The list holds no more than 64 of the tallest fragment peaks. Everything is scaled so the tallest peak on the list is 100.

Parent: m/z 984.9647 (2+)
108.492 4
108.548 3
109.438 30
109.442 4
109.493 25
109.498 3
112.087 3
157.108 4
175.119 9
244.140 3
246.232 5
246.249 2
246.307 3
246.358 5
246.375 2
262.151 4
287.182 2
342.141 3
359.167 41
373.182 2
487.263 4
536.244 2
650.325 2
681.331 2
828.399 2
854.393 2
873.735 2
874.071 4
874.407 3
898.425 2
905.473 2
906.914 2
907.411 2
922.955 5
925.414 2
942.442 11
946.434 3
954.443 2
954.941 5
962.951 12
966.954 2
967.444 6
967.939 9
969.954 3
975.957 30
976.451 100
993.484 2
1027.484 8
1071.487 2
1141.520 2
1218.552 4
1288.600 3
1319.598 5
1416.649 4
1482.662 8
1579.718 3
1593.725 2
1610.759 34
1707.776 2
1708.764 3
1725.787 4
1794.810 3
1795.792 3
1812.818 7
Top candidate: RSDKYTFENFQYQSR
Posterior probability: 0.99
Not ruled out: n/a
PTMs: none
Chemical formula: C87H125N25O28
Calculated monoisotopic mass: 1967.9126 Da
Mass error: +1.1 ppm
Intensity explained: 68%
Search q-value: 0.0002
Protein: Myozenin-2 (MYOZ2, Q9NPC6)
Organism: Homo sapiens
Matched peaks:
- 112.087: imm(R-NH3)
- 157.108: y1-H2O
- 175.119: y1
- 244.140: b2
- 262.151: y2
- 342.141: b3-NH3
- 359.167: b3
- 373.182: y3-NH3
- 487.263: b4
- 536.244: y8++
- 650.325: b5
- 681.331: y5
- 828.399: y6
- 854.393: b13++
- 906.914: y14++
- 907.411: y14++ M+1
- 925.414: y7-NH3
- 942.442: y7
- 975.957: precursor-H2O++
- 976.451: precursor-NH3++
- 1027.484: b8
- 1071.487: y8
- 1141.520: b9
- 1218.552: y9
- 1288.600: b10
- 1319.598: y10
- 1416.649: b11
- 1482.662: y11
- 1579.718: b12
- 1593.725: y12-NH3
- 1610.759: y12
- 1707.776: b13
- 1708.764: y13-NH3
- 1725.787: y13
- 1794.810: b14
- 1795.792: y14-NH3
- 1812.818: y14

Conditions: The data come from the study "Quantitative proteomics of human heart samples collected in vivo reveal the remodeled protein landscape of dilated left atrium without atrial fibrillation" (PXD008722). The sample originates from Homo sapiens. Sample details: material: right atrium biopsy; clinical group: mitral valve regurgitation; fraction: 7. Digested with trypsin. Run on Q Exactive, fragmented with HCD.